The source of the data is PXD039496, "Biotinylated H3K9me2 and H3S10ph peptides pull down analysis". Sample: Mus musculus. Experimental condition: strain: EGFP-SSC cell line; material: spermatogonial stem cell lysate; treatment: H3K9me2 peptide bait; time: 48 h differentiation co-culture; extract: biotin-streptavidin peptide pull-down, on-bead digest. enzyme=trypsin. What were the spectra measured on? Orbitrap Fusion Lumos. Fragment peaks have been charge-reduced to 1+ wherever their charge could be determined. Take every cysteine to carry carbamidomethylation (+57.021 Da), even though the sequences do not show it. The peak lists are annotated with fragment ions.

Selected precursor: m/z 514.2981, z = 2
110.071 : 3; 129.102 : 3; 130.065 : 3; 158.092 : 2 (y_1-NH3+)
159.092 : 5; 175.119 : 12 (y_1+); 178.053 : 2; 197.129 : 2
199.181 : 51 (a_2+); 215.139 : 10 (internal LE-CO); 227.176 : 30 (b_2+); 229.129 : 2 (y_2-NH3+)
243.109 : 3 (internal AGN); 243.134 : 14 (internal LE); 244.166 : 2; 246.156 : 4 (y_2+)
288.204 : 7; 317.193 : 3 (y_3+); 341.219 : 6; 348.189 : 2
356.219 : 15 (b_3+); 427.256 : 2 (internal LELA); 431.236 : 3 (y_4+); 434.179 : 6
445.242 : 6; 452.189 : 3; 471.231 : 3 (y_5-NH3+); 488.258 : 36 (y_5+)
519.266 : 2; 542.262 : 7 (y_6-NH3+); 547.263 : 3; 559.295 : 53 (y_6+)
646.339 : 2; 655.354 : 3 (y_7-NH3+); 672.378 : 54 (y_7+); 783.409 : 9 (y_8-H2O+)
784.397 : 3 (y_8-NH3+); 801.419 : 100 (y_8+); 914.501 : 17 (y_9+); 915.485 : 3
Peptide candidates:
#1 ILELAGNAAR (0.99)
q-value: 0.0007; Cleavage: one end was not made by the enzyme